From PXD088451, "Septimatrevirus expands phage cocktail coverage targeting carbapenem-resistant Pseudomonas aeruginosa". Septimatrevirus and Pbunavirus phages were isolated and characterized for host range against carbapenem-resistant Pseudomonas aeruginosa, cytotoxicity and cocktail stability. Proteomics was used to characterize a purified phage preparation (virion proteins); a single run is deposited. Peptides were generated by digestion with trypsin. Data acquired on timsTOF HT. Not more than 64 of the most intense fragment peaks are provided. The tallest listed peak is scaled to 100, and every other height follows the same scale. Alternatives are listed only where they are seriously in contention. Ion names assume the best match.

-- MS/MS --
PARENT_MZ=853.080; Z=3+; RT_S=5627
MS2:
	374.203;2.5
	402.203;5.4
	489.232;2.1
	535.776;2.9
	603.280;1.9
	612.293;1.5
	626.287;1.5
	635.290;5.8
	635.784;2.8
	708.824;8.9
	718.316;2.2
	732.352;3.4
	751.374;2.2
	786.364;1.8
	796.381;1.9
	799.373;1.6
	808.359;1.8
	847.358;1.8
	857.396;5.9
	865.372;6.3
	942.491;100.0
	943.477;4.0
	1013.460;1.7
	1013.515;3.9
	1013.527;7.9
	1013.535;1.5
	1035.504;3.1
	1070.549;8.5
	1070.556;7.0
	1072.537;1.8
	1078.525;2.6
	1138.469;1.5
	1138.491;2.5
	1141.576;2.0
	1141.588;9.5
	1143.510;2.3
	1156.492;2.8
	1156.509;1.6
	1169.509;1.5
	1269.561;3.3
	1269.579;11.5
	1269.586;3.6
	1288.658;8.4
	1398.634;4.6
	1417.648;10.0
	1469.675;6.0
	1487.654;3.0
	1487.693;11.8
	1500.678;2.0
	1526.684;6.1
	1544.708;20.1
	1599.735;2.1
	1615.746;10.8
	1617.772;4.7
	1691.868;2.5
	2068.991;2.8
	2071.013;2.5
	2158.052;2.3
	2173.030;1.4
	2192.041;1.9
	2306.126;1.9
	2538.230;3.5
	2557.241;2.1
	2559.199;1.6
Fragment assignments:
mz,ion
942.491,y8
1544.708,b15
1487.693,b14
1269.579,b12
1615.746,b16
1141.588,y11
1070.549,y10
1288.658,y12
1013.527,y9
865.372,b8
1526.684,b15-H2O
1469.675,b14-H2O
402.203,b4
1398.634,b13-H2O
732.352,y6
535.776,y10++
1156.492,b11
2068.991,y19
1078.525,y20++
374.203,a4
2557.241,parent
489.232,b5
603.280,b6
847.358,b8-H2O
1138.469,b11-H2O
Proposed peptide: STNVSNN[+0.9840]FGSFLFAGAPLDNDQIK (confidence 75%) / STNVSN[+0.9840]NFGSFLFAGAPLDNDQIK (confidence 10%)
Protein match: Uncharacterized protein (A0A6M4B9K2) | Residues: 193-216 | Precursor neutral mass: 2556.218 Da